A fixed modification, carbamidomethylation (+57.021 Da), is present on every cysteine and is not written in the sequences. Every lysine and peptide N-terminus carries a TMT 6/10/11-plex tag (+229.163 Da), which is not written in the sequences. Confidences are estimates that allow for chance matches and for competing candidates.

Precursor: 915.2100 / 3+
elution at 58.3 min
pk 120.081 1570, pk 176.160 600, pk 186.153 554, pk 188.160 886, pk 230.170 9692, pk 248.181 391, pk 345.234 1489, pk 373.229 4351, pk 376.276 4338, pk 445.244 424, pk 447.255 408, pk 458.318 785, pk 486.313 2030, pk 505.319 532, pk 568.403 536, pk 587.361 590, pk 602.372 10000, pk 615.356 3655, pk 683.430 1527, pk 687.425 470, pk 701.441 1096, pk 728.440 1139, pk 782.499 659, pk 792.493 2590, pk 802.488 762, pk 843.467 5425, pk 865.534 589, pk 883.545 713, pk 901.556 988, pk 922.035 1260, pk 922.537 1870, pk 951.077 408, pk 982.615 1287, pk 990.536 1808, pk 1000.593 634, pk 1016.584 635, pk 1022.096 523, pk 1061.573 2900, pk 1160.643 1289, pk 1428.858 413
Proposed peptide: E(+14.02)IELDFAVPLKDVTVPEK
Match probability: 0.90
Mods: methylation on E1 | Theoretical neutral mass: 2742.6028 Da | Explained intensity: 91% | Backbone bonds with an ion: 16 of 17 | Protein match: Titin (Ttn, A2ASS6) | Species: Mus musculus
Annotation:
376.276: y1
505.319: y2
602.372: y3
701.441: y4
802.488: y5
901.556: y6
1016.584: y7
687.425: y8++
792.493: y10++
951.077: y13++
373.229: b1
486.313: b2
615.356: b3
728.440: b4
843.467: b5
990.536: b6
1061.573: b7
1160.643: b8
922.035: b12++
1022.096: b14++
683.430: y4-H2O
883.545: y6-H2O
345.234: a1
458.318: a2
587.361: a3
568.403: internal PLK
782.499: internal PLKDV
120.081: immonium F
230.170: whole tag
922.537: b12++ iso1

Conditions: Derived from Mus musculus. Peptides were produced with trypsin as the protease. Instrument = Q Exactive; fragmentation = HCD.